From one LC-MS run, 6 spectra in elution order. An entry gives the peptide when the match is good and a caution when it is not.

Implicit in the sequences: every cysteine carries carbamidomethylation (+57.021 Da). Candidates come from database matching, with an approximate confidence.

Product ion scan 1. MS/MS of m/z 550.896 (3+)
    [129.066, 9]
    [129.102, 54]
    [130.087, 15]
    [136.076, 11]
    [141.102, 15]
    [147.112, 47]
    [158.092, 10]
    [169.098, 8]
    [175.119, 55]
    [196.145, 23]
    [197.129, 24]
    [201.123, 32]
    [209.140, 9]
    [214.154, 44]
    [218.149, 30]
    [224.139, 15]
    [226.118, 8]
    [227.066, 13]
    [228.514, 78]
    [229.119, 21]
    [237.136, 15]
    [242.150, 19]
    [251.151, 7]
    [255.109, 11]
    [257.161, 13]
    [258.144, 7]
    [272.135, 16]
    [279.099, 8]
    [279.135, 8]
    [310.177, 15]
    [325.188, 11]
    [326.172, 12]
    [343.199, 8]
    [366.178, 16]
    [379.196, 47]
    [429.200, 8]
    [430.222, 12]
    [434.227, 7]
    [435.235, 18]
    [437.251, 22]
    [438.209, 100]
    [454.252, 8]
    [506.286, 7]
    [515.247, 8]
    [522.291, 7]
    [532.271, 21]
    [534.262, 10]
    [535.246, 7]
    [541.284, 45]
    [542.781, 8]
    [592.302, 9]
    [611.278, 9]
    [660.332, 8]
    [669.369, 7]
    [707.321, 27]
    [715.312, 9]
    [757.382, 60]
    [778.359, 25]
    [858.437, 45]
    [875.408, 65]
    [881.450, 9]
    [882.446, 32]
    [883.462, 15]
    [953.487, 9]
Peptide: unidentified

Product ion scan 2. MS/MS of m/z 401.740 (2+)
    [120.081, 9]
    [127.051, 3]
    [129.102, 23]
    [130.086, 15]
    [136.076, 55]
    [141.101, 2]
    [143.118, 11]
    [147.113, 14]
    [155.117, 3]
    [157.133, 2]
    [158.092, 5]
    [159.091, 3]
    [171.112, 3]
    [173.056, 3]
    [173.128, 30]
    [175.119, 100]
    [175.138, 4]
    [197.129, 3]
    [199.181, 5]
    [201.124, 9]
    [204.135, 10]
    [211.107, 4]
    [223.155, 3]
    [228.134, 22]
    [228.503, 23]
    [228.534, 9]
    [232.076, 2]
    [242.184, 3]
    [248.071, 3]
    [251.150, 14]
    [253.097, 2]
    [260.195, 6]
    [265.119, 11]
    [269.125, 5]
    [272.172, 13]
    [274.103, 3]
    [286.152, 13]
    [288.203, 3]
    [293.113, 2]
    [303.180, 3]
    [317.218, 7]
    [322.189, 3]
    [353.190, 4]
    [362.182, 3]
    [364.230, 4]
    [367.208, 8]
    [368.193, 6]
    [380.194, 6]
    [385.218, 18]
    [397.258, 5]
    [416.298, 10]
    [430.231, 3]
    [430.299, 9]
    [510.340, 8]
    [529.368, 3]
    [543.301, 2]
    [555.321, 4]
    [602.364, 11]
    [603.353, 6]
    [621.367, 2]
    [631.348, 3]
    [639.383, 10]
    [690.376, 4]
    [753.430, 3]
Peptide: no peptide assigned

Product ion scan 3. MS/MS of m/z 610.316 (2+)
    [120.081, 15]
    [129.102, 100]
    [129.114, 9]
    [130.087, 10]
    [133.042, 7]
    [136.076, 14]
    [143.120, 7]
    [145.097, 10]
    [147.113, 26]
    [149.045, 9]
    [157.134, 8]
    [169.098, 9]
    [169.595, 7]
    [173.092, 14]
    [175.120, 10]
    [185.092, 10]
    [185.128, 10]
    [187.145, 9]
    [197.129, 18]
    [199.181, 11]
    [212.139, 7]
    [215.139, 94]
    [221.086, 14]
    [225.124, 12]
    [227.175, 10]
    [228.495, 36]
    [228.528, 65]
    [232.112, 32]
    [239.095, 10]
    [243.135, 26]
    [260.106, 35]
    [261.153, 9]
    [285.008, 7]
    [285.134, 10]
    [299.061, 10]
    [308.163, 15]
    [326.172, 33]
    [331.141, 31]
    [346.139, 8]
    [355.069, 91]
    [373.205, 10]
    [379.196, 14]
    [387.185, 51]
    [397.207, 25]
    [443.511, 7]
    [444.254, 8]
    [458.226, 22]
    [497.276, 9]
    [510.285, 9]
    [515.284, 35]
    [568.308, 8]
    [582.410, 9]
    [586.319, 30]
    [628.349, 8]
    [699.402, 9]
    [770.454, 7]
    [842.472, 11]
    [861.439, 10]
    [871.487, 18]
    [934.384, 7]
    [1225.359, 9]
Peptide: unknown

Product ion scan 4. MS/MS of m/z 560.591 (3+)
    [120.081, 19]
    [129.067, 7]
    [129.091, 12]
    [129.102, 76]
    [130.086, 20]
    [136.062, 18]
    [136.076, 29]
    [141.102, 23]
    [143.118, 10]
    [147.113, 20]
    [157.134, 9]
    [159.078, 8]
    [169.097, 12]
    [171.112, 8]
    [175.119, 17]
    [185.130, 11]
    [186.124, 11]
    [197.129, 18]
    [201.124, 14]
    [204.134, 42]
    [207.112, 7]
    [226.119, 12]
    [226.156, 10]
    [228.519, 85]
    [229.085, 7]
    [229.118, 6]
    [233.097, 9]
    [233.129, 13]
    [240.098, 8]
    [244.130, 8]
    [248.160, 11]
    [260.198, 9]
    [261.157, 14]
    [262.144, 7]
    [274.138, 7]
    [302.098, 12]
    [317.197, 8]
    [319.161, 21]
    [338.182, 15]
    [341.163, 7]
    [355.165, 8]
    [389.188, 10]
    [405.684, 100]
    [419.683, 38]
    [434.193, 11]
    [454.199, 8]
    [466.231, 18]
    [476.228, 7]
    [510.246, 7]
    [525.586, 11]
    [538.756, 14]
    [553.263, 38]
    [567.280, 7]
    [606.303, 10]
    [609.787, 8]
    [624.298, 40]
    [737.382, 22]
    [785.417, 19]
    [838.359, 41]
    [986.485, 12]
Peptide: no reliable match

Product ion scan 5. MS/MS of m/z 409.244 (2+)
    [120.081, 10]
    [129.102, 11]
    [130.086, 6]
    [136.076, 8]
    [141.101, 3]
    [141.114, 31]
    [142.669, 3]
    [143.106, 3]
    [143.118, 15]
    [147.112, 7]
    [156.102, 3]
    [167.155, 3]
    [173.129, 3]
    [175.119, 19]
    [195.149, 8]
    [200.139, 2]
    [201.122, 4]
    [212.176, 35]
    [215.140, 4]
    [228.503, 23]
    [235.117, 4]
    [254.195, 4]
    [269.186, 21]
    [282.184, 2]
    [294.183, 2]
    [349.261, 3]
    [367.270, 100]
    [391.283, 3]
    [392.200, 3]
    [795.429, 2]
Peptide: no reliable match

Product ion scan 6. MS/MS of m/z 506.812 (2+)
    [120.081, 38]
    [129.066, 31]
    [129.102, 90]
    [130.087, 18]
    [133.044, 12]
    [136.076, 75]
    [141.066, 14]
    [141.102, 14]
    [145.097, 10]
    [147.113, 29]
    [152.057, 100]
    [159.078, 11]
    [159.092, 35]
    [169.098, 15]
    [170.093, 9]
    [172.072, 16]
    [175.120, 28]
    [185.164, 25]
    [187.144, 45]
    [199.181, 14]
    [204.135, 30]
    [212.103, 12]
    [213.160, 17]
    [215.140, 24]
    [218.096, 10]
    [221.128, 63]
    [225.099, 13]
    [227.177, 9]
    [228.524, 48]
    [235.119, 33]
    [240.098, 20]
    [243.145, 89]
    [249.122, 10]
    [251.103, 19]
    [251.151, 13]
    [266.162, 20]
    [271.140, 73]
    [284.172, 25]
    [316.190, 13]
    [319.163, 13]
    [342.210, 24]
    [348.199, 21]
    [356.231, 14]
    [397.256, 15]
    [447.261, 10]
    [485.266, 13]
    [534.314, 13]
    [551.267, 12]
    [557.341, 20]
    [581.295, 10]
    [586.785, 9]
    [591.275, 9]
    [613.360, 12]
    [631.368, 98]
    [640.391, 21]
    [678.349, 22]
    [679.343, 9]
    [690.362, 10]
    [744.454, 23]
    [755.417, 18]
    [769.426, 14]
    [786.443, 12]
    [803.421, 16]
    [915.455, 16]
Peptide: ILVAQGGLGGK (prob. 0.25)
Fragment annotation:
147.11  y1
204.14  y2
786.44  y9
227.18  b2
129.10  y1-H2O
130.09  y1-NH3
243.15  y3-H2O
356.23  y4-H2O
769.43  y9-NH3
199.18  a2

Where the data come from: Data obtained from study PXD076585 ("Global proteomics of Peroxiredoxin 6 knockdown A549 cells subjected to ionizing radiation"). Sample source (organism): Homo sapiens. The sample: strain: A549; material: cells. Proteins were cut into peptides with trypsin. Precursors were fragmented using HCD; instrument: Orbitrap Exploris 480.